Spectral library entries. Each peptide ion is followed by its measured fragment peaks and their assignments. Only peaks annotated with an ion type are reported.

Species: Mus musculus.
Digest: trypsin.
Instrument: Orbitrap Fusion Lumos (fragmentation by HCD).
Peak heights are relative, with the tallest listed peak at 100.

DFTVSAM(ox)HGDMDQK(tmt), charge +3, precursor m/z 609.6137
[120.081,26] <imm(F)> / [173.128,17] <internal TV-CO> / [195.088,5] <internal HG> / [201.124,4] <internal TV> / [230.170,17] <tag ion> / [235.108,100] <a2+> / [263.103,19] <b2+> / [310.115,5] <internal HGD> /
[346.140,21] <b3-H2O+> / [364.151,7] <b3+> / [376.276,22] <y1+> / [487.308,10] <y2-NH3+> / [504.335,36] <y2+> / [521.253,3] <y7-H2O++> / [521.752,3] <y7-H2O++ 13C> / [530.259,18] <y7++> /
[619.362,15] <y3+> / [750.402,18] <y4+> / [865.429,12] <y5+> / [904.440,3] <y6-H2O+> / [905.438,3] <y6-H2O+ 13C> / [922.451,48] <y6+> / [1059.510,13] <y7+> / [1060.512,15] <y7+ 13C>
Probability correct: 99%

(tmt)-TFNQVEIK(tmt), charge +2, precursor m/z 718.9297
[120.081,4] <imm(F)> / [230.170,100] <tag ion> / [243.109,6] <internal NQ> / [303.223,21] <a1+> / [331.218,37] <b1+> / [376.276,69] <y1+> / [390.177,5] <internal FNQ> / [450.292,11] <a2+> /
[460.276,4] <b2-H2O+> / [471.220,3] <internal NQVE> / [478.286,22] <b2+> / [489.360,45] <y2+> / [564.335,11] <a3+> / [592.329,34] <b3+> / [600.392,8] <y3-H2O+> / [618.403,52] <y3+> /
[709.924,12] <p-H2O++> / [710.416,33] <p-NH3++> / [791.461,16] <a5+> / [802.436,3] <b5-NH3+> / [819.456,48] <b5+> / [827.519,5] <y5-H2O+> / [828.503,9] <y5-NH3+> / [845.529,16] <y5+> /
[920.503,13] <a6+> / [931.471,8] <b6-NH3+> / [942.546,5] <y6-NH3+> / [948.498,82] <b6+> / [959.572,26] <y6+> / [1033.588,8] <a7+> / [1061.582,28] <b7+> / [1106.640,28] <y7+>
Probability correct: 99%

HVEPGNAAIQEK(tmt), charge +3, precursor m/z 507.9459
[209.140,15] <a2+> / [230.170,36] <tag ion> / [237.135,22] <b2+> / [242.150,6] <internal IQ> / [244.158,4] <y2-H2O++> / [260.630,4] <b5++> / [269.125,11] <internal PGN> / [308.187,24] <y3-H2O++> /
[317.651,10] <b6++> / [340.162,9] <internal PGNA> / [348.167,50] <b3-H2O+> / [353.170,18] <b7++> / [366.178,47] <b3+> / [376.276,100] <y1+> / [398.168,4] <internal EPGN> / [411.199,6] <internal PGNAA> /
[487.308,15] <y2-H2O+> / [502.241,3] <b5-H2O+> / [505.319,95] <y2+> / [520.252,19] <b5+> / [606.301,3] <a6+> / [615.367,12] <y3-H2O+> / [616.351,46] <y3-NH3+> / [633.378,97] <y3+> /
[634.295,89] <b6+> / [677.337,9] <a7+> / [687.321,3] <b7-H2O+> / [688.308,4] <b7-NH3+> / [705.332,41] <b7+> / [746.462,28] <y4+> / [748.374,11] <a8+> / [758.358,3] <b8-H2O+> /
[759.349,7] <b8-NH3+> / [776.369,41] <b8+> / [817.498,4] <y5+> / [861.461,3] <a9+> / [889.452,3] <b9+>
Probability correct: 99%

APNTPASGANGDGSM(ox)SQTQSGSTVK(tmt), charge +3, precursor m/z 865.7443
[141.102,15] <a2+> / [169.097,17] <b2+> / [216.098,21] <internal ASG> / [230.170,36] <tag ion> / [295.140,17] <internal PNT-H2O> / [299.135,12] <internal SQT-H2O> / [313.151,24] <internal PNT> / [317.146,11] <internal SQT> /
[356.193,14] <a4+> / [366.177,17] <b4-H2O+> / [376.276,85] <y1+> / [384.188,39] <b4+> / [475.344,42] <y2+> / [498.231,11] <internal PASGAN> / [576.392,46] <y3+> / [663.424,36] <y4+> /
[696.332,10] <b8+> / [720.445,75] <y5+> / [767.368,11] <b9+> / [807.477,100] <y6+> / [918.512,18] <y7-NH3+> / [935.536,29] <y7+> / [1036.583,34] <y8+> / [1053.460,10] <b12+> /
[1179.502,12] <b14-H2O+> / [1180.499,12] <b14-H2O+ 13C>
Probability correct: 99%

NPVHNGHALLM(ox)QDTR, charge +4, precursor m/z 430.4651
[158.093,6] <y1-NH3+> / [175.119,19] <y1+> / [184.108,5] <a2+> / [195.077,4] <b2-NH3+> / [259.140,8] <y2-NH3+> / [276.167,100] <y2+> / [309.130,5] <internal HNG> / [370.167,12] <b7-NH3++> /
[378.680,17] <b7++> / [391.193,13] <y3+> / [405.685,8] <b8-NH3++> / [414.199,24] <b8++> / [446.190,4] <internal HNGH> / [502.226,33] <y4-NH3+> / [519.253,18] <y4+> / [940.475,5] <b9+>
Probability correct: 99%